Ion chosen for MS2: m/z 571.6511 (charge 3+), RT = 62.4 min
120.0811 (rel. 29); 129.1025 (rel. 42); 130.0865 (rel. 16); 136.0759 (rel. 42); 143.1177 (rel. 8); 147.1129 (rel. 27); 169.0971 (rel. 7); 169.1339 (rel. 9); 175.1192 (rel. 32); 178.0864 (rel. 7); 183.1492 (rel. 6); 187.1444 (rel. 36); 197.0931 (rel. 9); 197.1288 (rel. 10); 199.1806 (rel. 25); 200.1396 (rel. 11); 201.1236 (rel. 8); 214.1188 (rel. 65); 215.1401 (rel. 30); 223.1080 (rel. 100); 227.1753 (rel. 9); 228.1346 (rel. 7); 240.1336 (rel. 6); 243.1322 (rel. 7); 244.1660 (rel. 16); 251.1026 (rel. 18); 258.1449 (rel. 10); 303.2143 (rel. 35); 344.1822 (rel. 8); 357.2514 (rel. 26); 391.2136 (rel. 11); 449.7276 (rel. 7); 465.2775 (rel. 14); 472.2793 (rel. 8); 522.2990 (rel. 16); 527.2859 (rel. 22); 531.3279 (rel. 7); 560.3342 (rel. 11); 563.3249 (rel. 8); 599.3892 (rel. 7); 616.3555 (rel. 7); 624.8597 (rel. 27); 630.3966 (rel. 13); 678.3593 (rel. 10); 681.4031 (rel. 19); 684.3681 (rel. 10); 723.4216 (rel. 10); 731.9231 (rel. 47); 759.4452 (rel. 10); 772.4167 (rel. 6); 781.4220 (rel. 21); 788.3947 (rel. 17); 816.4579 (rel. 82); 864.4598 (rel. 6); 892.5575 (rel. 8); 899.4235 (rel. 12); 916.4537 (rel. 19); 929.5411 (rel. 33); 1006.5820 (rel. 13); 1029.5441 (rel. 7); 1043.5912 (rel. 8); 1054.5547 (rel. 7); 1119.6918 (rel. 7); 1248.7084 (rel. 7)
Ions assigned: 223.11 is a2, 731.92 is y12^2, 129.10 is y1-H2O, 136.08 is immonium Y, 624.86 is y10^2, 147.11 is y1, 681.40 is y11^2, 251.10 is b2, 130.09 is y1-NH3, 1006.58 is y8, 560.33 is y9^2, 258.14 is y2-H2O, 344.18 is internal-TIE, 1248.71 is y10
Call: SYTIEINHRPLLEK
Est. probability: 0.90
Mods: none | Monoisotopic mass: 1711.9257 Da | Precursor mass error: +3.4 ppm | Backbone bonds with an ion: 6 of 13 | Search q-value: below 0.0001 | From protein: Outer kinetochore KNL1 complex subunit KNL1 (KNL1, Q8NG31) | Taxon: Homo sapiens | Measured neutral mass: 1711.931 Da

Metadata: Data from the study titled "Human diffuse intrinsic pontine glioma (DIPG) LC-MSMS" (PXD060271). Sampled organism(s): Homo sapiens. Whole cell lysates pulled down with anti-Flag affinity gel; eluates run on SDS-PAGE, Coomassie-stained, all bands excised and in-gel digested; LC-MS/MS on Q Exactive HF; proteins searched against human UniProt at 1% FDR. Enzyme: trypsin. Precursors were fragmented using HCD; instrument: Q Exactive HF.